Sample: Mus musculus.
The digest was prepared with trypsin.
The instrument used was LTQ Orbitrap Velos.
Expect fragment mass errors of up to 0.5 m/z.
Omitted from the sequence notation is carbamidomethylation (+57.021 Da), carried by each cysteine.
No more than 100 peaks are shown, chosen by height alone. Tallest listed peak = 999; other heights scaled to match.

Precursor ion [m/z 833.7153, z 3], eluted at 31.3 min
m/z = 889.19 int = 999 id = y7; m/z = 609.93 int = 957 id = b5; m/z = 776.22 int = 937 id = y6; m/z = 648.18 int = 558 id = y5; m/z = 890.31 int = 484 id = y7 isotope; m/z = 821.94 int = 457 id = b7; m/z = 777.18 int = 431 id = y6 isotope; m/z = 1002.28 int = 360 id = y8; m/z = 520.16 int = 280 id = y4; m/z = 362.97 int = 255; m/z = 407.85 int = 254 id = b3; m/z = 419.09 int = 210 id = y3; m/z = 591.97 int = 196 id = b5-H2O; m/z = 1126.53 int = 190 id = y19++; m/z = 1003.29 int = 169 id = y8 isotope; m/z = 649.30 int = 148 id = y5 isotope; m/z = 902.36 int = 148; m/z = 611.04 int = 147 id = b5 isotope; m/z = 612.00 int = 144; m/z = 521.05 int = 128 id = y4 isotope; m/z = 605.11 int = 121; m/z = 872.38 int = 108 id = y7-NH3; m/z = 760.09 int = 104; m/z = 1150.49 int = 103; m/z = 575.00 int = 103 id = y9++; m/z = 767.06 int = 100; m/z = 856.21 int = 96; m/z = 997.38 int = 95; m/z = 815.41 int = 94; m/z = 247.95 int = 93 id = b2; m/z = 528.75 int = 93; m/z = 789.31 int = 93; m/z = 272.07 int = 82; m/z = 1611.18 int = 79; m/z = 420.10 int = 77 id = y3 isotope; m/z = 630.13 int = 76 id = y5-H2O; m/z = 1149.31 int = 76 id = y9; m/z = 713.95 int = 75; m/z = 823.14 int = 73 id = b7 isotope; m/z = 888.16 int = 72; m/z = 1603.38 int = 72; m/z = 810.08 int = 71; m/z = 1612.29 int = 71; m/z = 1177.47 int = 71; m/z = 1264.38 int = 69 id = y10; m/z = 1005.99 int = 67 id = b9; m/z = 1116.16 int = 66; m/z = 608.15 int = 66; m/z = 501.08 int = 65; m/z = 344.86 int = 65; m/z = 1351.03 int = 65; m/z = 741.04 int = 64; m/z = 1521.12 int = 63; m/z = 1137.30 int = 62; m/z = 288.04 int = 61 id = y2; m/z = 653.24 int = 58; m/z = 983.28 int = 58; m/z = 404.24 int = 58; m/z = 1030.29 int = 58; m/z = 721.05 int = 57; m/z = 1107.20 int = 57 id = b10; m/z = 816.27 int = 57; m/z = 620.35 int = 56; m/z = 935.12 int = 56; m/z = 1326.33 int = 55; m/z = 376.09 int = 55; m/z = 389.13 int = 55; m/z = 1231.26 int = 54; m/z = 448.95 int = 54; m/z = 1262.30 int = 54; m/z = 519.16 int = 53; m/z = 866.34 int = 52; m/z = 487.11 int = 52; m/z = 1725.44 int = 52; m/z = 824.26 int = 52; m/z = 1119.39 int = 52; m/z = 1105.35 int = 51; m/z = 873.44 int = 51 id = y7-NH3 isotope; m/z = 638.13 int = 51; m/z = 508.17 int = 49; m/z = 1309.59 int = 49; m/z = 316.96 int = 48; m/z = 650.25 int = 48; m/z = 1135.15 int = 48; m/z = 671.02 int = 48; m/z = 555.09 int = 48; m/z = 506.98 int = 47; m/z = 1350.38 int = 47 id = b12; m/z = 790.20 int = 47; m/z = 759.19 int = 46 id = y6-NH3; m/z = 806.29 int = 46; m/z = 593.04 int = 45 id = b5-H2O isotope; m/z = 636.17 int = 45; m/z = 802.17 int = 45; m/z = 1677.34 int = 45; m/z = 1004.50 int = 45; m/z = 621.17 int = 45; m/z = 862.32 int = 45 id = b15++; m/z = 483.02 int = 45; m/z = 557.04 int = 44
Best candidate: SCCSDPDPSTKDFLLQQTMLR (prob. 0.99)
Calculated mass: 2498.1240 Da; Precursor mass error: +0.0 ppm; Bond coverage: 15 of 20; Source protein: Lactoylglutathione lyase (Glo1, Q9CPU0); Organism: Mus musculus; Precursor neutral mass: 2498.124 Da; Order not shown by the fragments: S1-C2, S4-D5, P6-D7, P8-S9, L20-R21